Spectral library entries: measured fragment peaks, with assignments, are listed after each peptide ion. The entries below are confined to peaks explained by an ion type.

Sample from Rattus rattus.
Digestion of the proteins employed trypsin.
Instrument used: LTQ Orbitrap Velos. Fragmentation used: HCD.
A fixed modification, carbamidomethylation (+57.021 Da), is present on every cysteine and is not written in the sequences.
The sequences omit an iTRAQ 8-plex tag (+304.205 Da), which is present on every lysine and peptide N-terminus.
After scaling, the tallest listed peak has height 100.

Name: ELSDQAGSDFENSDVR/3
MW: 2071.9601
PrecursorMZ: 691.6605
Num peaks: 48
101.071 8 Imm-Q
129.066 5 internal-AG
158.092 3 y1-NH3
175.071 3 internal-SD-CO
175.119 22 y1
185.056 4 internal-SD-H2O
203.066 16 internal-SD
242.077 10 internal-GSD-H2O
244.093 14 internal-DQ
249.124 5 internal-FE-CO
257.161 4 y2-NH3
260.088 4 internal-GSD
274.187 100 y2
277.118 6 internal-FE
298.140 5 internal-LSD-H2O
305.208 4 cleaved tag
313.114 8 internal-SDQ-H2O
316.150 4 internal-LSD
331.125 11 internal-SDQ
389.214 6 y3
406.257 4 a1
434.251 96 b1
476.246 10 y4
519.341 7 a2
529.324 5 b2-H2O
547.335 54 b2
573.260 6 y5-NH3
590.289 37 y5
606.372 3 a3
616.357 15 b3-H2O
634.367 31 b3
701.321 8 y6-H2O
702.310 5 y6-NH3
719.332 36 y6
731.384 7 b4-H2O
749.394 54 b4
849.470 5 a5
859.444 3 b5-H2O
866.399 39 y7
877.453 41 b5
948.491 12 b6
981.427 16 y8
1005.509 6 b7
1068.459 10 y9
1107.469 7 y10-H2O
1125.481 21 y10
1196.517 6 y11
1207.567 5 b9
Estimated confidence: 99%